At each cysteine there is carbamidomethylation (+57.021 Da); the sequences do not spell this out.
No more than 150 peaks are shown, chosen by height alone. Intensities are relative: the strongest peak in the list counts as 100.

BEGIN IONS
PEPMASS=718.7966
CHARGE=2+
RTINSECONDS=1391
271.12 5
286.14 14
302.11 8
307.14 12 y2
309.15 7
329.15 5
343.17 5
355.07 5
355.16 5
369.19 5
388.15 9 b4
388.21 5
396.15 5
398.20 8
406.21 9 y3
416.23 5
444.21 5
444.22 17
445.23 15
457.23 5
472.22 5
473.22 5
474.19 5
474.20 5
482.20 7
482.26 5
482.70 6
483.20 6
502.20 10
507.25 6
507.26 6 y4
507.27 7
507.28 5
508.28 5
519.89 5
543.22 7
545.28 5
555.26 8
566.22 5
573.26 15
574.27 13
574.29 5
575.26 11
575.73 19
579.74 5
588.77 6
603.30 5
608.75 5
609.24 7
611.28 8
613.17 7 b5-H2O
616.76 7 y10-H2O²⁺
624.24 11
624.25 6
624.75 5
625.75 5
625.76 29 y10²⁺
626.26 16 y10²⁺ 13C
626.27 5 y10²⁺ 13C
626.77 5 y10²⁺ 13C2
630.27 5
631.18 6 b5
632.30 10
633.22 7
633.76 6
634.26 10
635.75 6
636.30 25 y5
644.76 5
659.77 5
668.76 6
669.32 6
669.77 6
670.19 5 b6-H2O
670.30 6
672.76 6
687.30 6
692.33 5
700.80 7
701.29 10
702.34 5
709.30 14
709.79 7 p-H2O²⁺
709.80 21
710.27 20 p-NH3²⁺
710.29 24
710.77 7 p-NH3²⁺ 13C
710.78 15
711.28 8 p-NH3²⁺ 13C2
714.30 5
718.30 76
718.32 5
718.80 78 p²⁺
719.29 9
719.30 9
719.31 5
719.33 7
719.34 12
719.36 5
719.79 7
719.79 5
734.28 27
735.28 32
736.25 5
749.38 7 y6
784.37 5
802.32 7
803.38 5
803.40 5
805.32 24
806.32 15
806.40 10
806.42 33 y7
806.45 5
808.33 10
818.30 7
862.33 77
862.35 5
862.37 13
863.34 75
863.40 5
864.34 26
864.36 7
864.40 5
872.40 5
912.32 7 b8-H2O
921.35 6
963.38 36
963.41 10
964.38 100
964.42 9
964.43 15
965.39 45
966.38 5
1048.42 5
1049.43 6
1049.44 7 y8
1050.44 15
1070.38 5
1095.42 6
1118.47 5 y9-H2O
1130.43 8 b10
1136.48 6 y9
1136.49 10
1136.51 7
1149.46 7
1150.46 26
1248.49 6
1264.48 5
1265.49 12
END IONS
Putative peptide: GENSY(ph)GLETVCK
How sure: high
Mods: phosphorylation on Y5; Formula: C56H90N15O25PS; Precursor mass error: +6.7 ppm; Organism: Homo sapiens; Neutral mass: 1435.579 Da

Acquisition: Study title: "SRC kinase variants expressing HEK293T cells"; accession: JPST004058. The sample comes from Homo sapiens. Sample conditions: strain: HEK293T; material: cell lysate; extract: TiO2 phosphopeptide enrichment. The enzyme used for digestion was trypsin.